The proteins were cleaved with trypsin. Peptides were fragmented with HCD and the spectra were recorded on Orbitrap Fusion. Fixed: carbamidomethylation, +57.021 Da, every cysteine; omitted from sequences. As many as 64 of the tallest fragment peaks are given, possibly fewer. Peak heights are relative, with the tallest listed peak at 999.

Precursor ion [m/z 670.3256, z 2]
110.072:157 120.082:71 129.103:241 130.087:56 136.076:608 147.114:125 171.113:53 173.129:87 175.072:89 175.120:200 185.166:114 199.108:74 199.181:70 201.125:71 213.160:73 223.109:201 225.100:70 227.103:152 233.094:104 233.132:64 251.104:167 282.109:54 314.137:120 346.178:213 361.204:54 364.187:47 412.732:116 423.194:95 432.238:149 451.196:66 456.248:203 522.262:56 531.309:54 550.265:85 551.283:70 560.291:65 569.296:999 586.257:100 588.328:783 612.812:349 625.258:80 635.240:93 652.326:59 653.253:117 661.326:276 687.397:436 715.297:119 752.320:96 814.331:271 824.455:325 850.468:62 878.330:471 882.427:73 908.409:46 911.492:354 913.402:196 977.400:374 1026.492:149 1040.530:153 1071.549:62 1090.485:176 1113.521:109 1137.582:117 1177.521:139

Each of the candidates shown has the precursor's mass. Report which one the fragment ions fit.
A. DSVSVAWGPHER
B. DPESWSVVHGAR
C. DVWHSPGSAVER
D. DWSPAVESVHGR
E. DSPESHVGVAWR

Choose E, DSPESHVGVAWR.

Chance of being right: 99%
Interpreted peaks: 110.072 -> imm. H, 171.113 -> int VA, 175.072 -> a2, 175.120 -> y1, 199.108 -> int PE-CO, 225.100 -> int SH, 227.103 -> int PE, 282.109 -> b3-H2O, 314.137 -> int SPE, 361.204 -> y2, 412.732 -> y7++, 432.238 -> y3, 451.196 -> int PESH, 456.248 -> y8++, 531.309 -> y4, 550.265 -> int PESHV, 560.291 -> y10-H2O++, 569.296 -> y10++, 588.328 -> y5, 612.812 -> y11++, 625.258 -> a6, 635.240 -> b6-H2O, 653.253 -> b6, 661.326 -> prec-H2O++, 687.397 -> y6, 752.320 -> b7, 824.455 -> y7, 908.409 -> b9, 911.492 -> y8, 1040.530 -> y9, 1137.582 -> y10